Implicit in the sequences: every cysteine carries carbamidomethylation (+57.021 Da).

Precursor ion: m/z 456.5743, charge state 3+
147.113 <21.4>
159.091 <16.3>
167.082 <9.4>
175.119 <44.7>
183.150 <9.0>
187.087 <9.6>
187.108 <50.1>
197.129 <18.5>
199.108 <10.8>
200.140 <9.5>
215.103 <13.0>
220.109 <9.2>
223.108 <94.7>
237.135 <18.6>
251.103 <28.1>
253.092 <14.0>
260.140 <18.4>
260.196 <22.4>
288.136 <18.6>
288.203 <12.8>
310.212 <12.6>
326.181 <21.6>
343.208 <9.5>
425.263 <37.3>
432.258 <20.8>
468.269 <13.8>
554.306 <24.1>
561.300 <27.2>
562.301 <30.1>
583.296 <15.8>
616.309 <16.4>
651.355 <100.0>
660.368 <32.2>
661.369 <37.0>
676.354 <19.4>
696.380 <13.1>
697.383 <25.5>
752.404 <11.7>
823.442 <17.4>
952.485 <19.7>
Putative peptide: KTWEATPEHIR
Estimated probability: 0.99
Next best: nothing close
Calculated mass: 1366.6993 Da | Explained intensity: 34% | Cleavages seen: 8 of 10 | Neutral mass: 1366.701 Da
Assigned peaks:
147.113 <21.4> [?]
159.091 <16.3> [Imm-W]
167.082 <9.4> [?]
175.119 <44.7> [y1]
183.150 <9.0> [?]
187.087 <9.6> [?]
187.108 <50.1> [?]
197.129 <18.5> [?]
199.108 <10.8> [?]
200.140 <9.5> [?]
215.103 <13.0> [?]
220.109 <9.2> [?]
223.108 <94.7> [?]
237.135 <18.6> [?]
251.103 <28.1> [?]
253.092 <14.0> [?]
260.140 <18.4> [?]
260.196 <22.4> [?]
288.136 <18.6> [?]
288.203 <12.8> [y2]
310.212 <12.6> [?]
326.181 <21.6> [y5++]
343.208 <9.5> [?]
425.263 <37.3> [y3]
432.258 <20.8> [?]
468.269 <13.8> [?]
554.306 <24.1> [y4]
561.300 <27.2> [?]
562.301 <30.1> [?]
583.296 <15.8> [?]
616.309 <16.4> [b5]
651.355 <100.0> [y5]
660.368 <32.2> [?]
661.369 <37.0> [?]
676.354 <19.4> [?]
696.380 <13.1> [?]
697.383 <25.5> [?]
752.404 <11.7> [y6]
823.442 <17.4> [y7]
952.485 <19.7> [y8]

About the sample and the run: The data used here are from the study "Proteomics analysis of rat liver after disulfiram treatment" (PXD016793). Source organism: Rattus norvegicus. Conditions of this sample: strain: Sprague-Dawley; material: liver; treatment: none (standard diet alone); dose: 0 mg/kg body weight; medium: standard diet; time: 12 weeks. Cleavage enzyme: trypsin. Acquisition: HCD on Q Exactive.